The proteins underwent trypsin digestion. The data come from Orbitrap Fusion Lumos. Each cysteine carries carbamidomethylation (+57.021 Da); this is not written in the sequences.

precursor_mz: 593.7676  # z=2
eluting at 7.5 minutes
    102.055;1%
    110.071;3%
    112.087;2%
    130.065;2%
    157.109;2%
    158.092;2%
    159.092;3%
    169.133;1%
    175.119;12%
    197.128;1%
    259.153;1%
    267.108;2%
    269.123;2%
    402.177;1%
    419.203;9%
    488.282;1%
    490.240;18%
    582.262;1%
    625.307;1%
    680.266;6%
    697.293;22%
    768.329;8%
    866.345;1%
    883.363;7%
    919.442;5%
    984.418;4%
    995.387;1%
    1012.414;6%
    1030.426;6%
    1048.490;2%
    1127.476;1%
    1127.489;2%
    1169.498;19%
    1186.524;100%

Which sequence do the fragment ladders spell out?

The precursor has m/z 593.7676 and charge 2+, which gives a neutral mass of 1185.521 Da.

The y ions, taken from the C-terminus, build up from water plus a proton (19.018):
y1 175.119: +156.101 = R
y3 490.240: +315.121 = a gap consistent with E + W
y5 768.329: +278.089 = a gap consistent with D + Y, or F + M, or M + M(+15.99)
y7 1030.426: +262.097 = a gap consistent with D + F, or M + M
Subtract the last y ion from the whole peptide (MH+): 156.10 = R

b-ion series, N-terminus onward, starting at 1.007 (a proton):
b? 419.203: +418.196 = a gap, left open
b? 582.262: +163.059 = Y
b? 697.293: +115.031 = D
b? 883.363: +186.070 = W
b? 1012.414: +129.051 = E
Delta (MH+ - H2O - last b): 156.10 = R

So far the sequence reads R[gap 262.097]YDWER, with masses in place of the unread parts.

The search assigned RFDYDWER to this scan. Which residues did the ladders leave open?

The gap of 262.097 is FD, calculated 262.095.
Its calculated mass is 1185.520 Da, and the precursor gives 1185.521.

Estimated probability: 99%
Fragment matches:
Imm-E: 102.06
Imm-R-NH3: 112.09
y1-H2O: 157.11
y1-NH3: 158.09
Imm-W: 159.09
y1: 175.12
b3-NH3: 402.18
b3: 419.20
y3: 490.24
b4: 582.26
b5-NH3: 680.27
b5: 697.29
y5: 768.33
b6-NH3: 866.35
b6: 883.36
a7: 984.42
b7-NH3: 995.39
b7: 1012.41
y7: 1030.43
prec: 1186.52